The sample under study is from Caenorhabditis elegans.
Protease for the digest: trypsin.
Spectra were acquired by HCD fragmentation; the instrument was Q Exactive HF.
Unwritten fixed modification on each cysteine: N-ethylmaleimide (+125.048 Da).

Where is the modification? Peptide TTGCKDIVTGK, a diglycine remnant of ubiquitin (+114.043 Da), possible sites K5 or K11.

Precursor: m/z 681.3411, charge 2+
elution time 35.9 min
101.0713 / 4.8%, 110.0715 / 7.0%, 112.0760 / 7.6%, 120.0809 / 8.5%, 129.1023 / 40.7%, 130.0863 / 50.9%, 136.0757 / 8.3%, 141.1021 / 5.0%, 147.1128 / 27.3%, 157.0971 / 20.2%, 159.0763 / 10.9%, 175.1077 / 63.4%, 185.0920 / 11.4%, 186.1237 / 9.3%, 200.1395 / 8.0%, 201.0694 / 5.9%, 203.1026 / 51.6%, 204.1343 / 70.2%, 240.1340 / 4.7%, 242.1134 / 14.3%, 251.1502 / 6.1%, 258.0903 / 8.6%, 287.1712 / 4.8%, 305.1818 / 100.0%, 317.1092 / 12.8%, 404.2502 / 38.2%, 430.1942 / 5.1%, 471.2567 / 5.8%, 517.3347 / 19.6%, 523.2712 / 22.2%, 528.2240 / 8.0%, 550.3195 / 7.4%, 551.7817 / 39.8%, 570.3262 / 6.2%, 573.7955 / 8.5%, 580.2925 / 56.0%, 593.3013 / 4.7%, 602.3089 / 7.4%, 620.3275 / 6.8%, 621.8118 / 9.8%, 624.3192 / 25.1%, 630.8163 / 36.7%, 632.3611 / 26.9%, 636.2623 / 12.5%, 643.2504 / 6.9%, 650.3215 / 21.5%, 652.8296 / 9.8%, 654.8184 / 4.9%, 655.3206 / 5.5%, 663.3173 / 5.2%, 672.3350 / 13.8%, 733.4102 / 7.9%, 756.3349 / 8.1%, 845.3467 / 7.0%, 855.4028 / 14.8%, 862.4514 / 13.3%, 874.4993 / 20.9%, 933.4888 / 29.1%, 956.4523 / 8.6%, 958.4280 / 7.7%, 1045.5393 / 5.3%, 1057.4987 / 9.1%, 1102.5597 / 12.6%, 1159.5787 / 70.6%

K5 accounts for y2 at 204.1343, y3 at 305.1818 and y4 at 404.2502, which K11 cannot do. Site = K5; peptide = TTGCK[GG]DIVTGK.

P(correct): 0.99
Labelled peaks: y3 (305.1818), y9 (1159.5787), y2 (204.1343), a2 (175.1077), y9++ (580.2925), b2 (203.1026), y1-NH3 (130.0863), y1-H2O (129.1023), y8++ (551.7817), y4 (404.2502), y10++ (630.8163), y1 (147.1128), y6 (632.3611), y7 (874.4993), y5 (517.3347), b3-H2O (242.1134), precursor-H2O++ (672.3350), y8 (1102.5597), b2-H2O (185.0920), int. TG (159.0763), y10-H2O++ (621.8118), y2-H2O (186.1237), b8 (1057.4987), int. GCK[GG] (528.2240), b7 (958.4280), b6 (845.3467), int. GCK[GG]D (643.2504), int. K[GG]DIV (570.3262), int. K[GG]DI (471.2567), y3-H2O (287.1712)